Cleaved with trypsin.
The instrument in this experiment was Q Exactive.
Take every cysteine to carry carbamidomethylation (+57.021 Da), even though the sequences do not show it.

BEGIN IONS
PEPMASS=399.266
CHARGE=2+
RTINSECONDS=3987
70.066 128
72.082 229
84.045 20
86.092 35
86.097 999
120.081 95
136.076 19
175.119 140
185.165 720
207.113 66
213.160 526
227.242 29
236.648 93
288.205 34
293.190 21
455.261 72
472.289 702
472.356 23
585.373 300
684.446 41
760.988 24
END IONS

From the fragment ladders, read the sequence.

Precursor record: m/z 399.266 | charge 2+ | neutral mass 796.517 Da.

y ladder, starting at 19.018 for water plus a proton, read from the C-terminus:
y1 175.119: +156.101 = R
y2 288.205: +113.086 = L/I
y4 472.289: +184.084 = tentatively P + S, order unknown
y5 585.373: +113.084 = L/I
y6 684.446: +99.073 = V
Whole peptide (MH+) minus the last y ion: 113.08 = L/I

Partial sequence: LVL{184.084}LR. L = Leu or Ile.

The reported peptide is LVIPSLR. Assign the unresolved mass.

Gap 184.084 -> PS (184.085)
Peptide mass: 796.517 Da (calculated).

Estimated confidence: confident
Marked peaks: {"70.066": "immonium P", "72.082": "immonium V", "86.097": "immonium L/I", "175.119": "y1", "185.165": "a2", "213.160": "b2", "236.648": "y4²⁺", "288.205": "y2", "293.190": "y5²⁺", "455.261": "y4-NH3", "472.289": "y4", "585.373": "y5", "684.446": "y6"}